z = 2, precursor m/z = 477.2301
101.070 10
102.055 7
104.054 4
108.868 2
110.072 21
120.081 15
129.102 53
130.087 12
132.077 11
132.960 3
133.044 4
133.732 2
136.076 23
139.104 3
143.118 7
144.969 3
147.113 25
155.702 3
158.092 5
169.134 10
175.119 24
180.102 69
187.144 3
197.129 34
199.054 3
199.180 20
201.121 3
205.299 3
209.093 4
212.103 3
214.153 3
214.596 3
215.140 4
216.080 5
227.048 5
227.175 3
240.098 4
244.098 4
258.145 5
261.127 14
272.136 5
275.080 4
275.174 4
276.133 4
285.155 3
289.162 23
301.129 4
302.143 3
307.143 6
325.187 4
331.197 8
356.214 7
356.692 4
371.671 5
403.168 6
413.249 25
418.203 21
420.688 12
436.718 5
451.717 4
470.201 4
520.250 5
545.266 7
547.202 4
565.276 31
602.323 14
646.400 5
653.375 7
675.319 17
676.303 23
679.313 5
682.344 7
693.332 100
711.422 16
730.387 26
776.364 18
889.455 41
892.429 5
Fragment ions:
175.119 → y1+
289.162 → y2+
418.203 → y3+
565.276 → y4+
693.332 → y5+
420.688 → y6++
261.127 → b2+
158.092 → y1-NH3+
272.136 → y2-NH3+
675.319 → y5-H2O+
676.303 → y5-NH3+
776.364 → y6-CH4SO+
197.129 → b2-CH4SO+
325.187 → b3-CH4SO+
101.070 → imm Q
102.055 → imm E
104.054 → imm M
120.081 → imm F
Sequences that fit:
1. LM[Oxidation]QFENR, 0.99
Modified residues: oxidation on M2
Elemental formula: C40H64N12O13S
Error: +2.1 ppm
Share of listed intensity explained: 39%
Backbone bonds with an ion: 6 of 6
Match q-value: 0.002

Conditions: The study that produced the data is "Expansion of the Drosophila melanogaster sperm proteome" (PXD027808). The sample is from Drosophila melanogaster. The protein sample was treated with trypsin for digestion. Recorded on Q Exactive.